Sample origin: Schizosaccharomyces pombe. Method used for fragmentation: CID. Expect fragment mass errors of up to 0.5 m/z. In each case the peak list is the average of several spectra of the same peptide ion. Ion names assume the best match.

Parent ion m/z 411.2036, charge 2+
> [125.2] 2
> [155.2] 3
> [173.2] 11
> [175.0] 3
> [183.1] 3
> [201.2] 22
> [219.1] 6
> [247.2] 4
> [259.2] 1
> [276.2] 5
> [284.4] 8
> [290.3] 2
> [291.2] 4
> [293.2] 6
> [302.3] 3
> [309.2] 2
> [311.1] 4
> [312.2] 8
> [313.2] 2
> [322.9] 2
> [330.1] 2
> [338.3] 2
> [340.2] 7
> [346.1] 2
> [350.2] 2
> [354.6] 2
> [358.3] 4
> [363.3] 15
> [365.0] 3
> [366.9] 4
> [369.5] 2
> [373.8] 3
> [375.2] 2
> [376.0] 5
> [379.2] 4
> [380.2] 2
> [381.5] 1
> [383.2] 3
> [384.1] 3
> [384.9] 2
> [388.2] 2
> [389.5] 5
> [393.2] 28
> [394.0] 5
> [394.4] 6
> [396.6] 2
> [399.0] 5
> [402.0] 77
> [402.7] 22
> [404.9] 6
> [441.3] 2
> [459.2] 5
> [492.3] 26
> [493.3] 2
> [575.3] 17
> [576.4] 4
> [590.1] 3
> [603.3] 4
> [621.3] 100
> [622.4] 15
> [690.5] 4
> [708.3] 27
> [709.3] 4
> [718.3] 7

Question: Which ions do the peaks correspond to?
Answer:
y2: 276.2
y3: 363.3
y4: 492.3
y5: 621.3
y6: 708.3
b2: 201.2
b4: 459.2
y5-18: 603.3
b2-18: 183.1
b3-18: 312.2
a2: 173.2
prec-18^2: 402.0
y4 13C: 493.3
y5 13C: 622.4
y6 13C: 709.3

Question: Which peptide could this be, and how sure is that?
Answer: LSEESTR
Certainty: high
Runners-up: none found